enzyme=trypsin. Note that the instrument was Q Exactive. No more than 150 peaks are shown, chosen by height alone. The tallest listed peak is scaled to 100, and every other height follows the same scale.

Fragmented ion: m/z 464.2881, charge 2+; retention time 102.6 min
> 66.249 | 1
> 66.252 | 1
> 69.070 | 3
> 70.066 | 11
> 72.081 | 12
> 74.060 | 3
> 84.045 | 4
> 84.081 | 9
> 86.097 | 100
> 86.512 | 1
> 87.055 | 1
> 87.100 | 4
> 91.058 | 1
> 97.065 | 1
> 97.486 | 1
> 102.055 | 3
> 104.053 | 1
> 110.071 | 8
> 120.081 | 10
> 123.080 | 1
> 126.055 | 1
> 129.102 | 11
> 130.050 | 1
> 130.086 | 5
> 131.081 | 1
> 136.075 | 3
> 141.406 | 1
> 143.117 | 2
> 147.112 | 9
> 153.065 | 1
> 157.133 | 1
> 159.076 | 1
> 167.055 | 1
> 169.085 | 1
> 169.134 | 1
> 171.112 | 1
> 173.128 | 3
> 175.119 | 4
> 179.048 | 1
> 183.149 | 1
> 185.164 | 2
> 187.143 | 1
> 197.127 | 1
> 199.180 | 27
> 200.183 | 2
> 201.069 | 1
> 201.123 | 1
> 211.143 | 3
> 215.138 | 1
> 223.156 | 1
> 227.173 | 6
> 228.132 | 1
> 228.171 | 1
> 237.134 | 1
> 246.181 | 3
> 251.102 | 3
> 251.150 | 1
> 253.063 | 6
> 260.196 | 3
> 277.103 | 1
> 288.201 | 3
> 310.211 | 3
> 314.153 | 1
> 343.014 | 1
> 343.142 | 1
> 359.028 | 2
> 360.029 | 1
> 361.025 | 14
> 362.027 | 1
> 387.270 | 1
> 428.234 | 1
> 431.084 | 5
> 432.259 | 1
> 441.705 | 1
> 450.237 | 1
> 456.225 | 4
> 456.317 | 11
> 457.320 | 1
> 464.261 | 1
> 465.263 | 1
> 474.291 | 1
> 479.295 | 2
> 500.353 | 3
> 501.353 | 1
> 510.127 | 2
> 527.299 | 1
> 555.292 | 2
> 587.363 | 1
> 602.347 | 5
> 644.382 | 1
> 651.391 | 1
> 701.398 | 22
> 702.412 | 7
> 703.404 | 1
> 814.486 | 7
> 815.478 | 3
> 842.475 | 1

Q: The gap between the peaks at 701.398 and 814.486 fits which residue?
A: For a gap of 113.088, the match is leucine or isoleucine (L/I), with residue mass 113.084.

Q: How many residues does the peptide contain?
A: The peptide is 9 residues long.

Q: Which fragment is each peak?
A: imm L/I at 86.097; a(2) at 199.180; y(7) at 701.398; imm V at 72.081; y(4) at 456.317; y(1)-H2O at 129.102; imm P at 70.066; imm K-NH3 at 84.081; y(1) at 147.112; y(8) at 814.486; b(2) at 227.173; y(1)-NH3 at 130.086; imm L/I isotope at 87.100; y(2) at 246.181; int PLV at 310.211; int PL at 211.143; int LG-CO at 143.117; a(2) isotope at 200.183; y(4) isotope at 457.320; y(6) at 644.382; int GGMP at 343.142; int LG at 171.112; imm M at 104.053; y(2)-H2O at 228.171; int LGG at 228.132; int PL-CO at 183.149; y(5) at 587.363

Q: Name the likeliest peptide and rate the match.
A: ILGGMPLVK [0.99]

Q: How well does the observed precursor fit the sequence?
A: Calculated m/z: 464.2884; error: -0.7 ppm.

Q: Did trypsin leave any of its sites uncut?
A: None present.

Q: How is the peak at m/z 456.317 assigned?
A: The signal at m/z 456.317 corresponds to y(4), namely the last 4 residues (PLVK), charge 1+.

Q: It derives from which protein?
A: Phosphatidylserine decarboxylase proenzyme 1, mitochondrial (PSD1, P39006), residues 444 to 452.